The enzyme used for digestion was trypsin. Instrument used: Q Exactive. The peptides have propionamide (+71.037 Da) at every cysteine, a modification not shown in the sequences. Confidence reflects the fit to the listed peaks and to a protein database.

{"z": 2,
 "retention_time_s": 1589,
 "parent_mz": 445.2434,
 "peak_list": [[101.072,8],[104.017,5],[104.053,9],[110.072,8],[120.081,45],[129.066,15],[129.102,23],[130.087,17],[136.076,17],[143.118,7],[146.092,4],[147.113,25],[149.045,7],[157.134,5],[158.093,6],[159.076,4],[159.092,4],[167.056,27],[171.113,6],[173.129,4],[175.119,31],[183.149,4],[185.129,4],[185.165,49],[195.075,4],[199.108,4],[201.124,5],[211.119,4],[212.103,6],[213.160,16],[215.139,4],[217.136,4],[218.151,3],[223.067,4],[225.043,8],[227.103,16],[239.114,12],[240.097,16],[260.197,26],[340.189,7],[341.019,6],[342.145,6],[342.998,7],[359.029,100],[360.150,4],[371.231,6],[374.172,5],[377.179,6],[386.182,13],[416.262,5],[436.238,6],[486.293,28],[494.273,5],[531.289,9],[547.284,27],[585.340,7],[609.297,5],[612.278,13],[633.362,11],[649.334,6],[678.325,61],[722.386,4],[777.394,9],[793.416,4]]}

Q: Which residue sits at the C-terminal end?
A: Lysine, i.e. K.

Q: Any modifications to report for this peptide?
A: No, none.

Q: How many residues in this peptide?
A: Residues: 7.

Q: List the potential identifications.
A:
* QQFPELK (prob. 99%)

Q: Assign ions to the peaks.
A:
101.072  a1
120.081  immonium F
129.102  y1-18
130.087  y1-17
147.113  y1
239.114  b2-18
240.097  b2-17
260.197  y2
340.189  internal PEL
371.231  y3-18
374.172  internal FPE
386.182  b3-18
436.238  p-18(2+)
486.293  y4
612.278  b5-18
633.362  y5

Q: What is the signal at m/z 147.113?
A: Ion: y1. m/z: 147.113. Corresponds to the last residue (K), charge 1+.

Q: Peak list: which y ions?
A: y1, y2, y4 and y5.